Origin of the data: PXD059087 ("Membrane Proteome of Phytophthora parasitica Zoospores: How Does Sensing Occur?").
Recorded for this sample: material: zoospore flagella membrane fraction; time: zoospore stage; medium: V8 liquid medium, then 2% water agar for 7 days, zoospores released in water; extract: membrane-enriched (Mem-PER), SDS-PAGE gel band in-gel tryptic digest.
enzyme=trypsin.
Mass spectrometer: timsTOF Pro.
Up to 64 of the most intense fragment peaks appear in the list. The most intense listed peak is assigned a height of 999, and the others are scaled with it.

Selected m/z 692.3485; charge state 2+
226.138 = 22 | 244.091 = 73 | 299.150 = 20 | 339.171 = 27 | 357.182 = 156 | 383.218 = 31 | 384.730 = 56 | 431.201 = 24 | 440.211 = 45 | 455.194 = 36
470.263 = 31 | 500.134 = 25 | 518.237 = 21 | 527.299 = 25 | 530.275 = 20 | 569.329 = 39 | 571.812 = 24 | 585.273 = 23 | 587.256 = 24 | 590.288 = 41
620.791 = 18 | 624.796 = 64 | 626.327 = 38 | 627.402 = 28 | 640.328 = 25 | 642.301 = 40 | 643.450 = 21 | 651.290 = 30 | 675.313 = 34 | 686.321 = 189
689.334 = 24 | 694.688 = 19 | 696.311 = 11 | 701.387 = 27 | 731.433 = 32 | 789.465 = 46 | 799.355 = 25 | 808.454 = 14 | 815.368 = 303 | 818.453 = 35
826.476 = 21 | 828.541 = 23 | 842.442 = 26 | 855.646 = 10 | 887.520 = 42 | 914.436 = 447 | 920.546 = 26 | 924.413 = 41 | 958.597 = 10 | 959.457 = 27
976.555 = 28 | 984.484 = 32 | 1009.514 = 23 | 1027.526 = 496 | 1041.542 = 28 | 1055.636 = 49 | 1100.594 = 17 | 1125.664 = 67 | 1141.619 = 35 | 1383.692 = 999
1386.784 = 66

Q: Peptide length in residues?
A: A total of 12 residues.

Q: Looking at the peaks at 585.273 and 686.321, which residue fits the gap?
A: Observed difference: 101.048. Matching residue: threonine (T). Residue mass: 101.048.

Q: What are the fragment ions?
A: 244.091 b2, 339.171 b3-H2O, 357.182 b3, 383.218 y3, 470.263 b4, 569.329 b5, 585.273 y5, 626.327 y11-NH3++, 686.321 y6, 815.368 y7, 914.436 y8, 1009.514 y9-H2O, 1027.526 y9, 1383.692 p

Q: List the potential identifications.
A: DQIIVETSDHAR (confident)

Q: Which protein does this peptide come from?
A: Major vault protein (L914_17323, W2MJK5), residues 560 to 571; it is shared, with other genes numbering 2.

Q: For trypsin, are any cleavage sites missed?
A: No.